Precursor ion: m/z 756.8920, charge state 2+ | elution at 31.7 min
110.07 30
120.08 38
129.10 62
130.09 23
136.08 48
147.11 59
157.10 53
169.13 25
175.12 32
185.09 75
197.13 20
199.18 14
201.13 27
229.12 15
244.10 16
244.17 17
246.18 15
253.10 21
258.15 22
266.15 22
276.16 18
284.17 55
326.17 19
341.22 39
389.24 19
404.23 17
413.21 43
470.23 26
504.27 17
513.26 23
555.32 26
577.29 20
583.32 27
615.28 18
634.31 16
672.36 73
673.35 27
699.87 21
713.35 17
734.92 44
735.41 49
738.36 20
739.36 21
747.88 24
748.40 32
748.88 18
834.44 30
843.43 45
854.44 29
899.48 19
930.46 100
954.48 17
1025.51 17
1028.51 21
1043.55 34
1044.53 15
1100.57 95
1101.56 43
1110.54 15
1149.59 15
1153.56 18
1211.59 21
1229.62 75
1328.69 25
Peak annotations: 930.46 y9, 1100.57 y11, 185.09 b2, 1229.62 y12, 672.36 y6, 129.10 y1-H2O, 147.11 y1, 284.17 b3, 157.10 a2, 843.43 y8, 413.21 b4, 1043.55 y10, 201.13 internal LS, 583.32 b6, 555.32 a6, 470.23 b5, 1328.69 y13, 169.13 internal PV-CO, 747.88 precursor-H2O++, 130.09 y1-NH3, 258.15 y2-H2O, 266.15 b3-H2O, 1211.59 y12-H2O, 197.13 internal PV, 326.17 internal PVE, 389.24 y3, 276.16 y2, 504.27 y4, 229.12 internal VE
Best hit: SPVEGLSGNPADLEK
How sure: 99%
Lower-ranked matches: -
Formula: C64H105N17O25; Precursor mass error: +15.0 ppm; Protein match: Plasma membrane calcium-transporting ATPase 4 (ATP2B4, P23634); Precursor neutral mass: 1511.769 Da; Stretches of unproven order: S1-P2, G8-N9, P10-A11

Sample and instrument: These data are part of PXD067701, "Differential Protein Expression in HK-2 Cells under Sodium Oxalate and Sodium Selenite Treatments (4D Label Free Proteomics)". The sample derives from Homo sapiens. Recorded for this sample: strain: HK-2; material: cells. The peptides come from proteins digested with trypsin. For these measurements the instrument was Q Exactive and fragmentation was done by HCD.